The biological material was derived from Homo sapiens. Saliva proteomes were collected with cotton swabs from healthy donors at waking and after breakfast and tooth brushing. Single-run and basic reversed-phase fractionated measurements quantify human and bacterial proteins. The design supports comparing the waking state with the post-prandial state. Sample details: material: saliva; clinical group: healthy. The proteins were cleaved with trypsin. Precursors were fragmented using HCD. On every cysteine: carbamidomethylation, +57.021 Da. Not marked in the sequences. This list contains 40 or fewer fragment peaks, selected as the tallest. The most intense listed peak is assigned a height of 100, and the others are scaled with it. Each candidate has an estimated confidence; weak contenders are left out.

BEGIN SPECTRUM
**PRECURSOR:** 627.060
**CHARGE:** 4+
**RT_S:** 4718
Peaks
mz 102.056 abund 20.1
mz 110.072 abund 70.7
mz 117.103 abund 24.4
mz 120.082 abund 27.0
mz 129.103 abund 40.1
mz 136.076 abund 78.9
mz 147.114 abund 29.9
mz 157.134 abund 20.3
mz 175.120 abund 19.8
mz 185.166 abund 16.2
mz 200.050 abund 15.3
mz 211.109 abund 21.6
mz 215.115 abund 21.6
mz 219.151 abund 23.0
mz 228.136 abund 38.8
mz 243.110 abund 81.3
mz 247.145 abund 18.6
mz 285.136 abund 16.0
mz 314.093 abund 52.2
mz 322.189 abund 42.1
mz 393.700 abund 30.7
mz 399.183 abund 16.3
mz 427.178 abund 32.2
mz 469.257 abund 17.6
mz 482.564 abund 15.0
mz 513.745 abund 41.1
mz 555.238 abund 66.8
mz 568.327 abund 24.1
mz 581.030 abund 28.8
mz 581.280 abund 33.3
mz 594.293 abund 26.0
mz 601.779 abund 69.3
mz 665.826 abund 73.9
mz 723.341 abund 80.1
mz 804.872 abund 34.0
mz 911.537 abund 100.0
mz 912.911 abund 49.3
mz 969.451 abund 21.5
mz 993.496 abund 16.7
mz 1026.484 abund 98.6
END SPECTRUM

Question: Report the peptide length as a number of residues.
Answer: A total of 20 residues.

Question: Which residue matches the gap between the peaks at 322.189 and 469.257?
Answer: The gap amounts to 147.068; the matching residue is phenylalanine (F) at residue mass 147.068.

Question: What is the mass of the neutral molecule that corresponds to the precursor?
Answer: M = (m/z − 1.00728) × 4 = 2504.211 Da.

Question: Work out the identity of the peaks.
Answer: 723.341 y_11++ | 136.076 imm(Y) | 665.826 y_10++ | 110.072 imm(H) | 601.779 y_9++ | 912.911 y_14++ | 322.189 b_3 | 804.872 y_12++ | 581.280 y_18++++ 13C | 393.700 y_5++ | 581.030 y_18++++ | 120.082 imm(F) | 568.327 b_5 | 219.151 internal-FV-CO | 969.451 y_15++ | 157.134 a_2 | 102.056 imm(E) | 175.120 y_1 | 247.145 internal-FV | 469.257 b_4 | 285.136 internal-HF | 482.564 y_11+++

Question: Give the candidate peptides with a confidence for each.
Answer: ALHFVISEYN[Deamidated]KATEDEYYRR
Conf.: near certain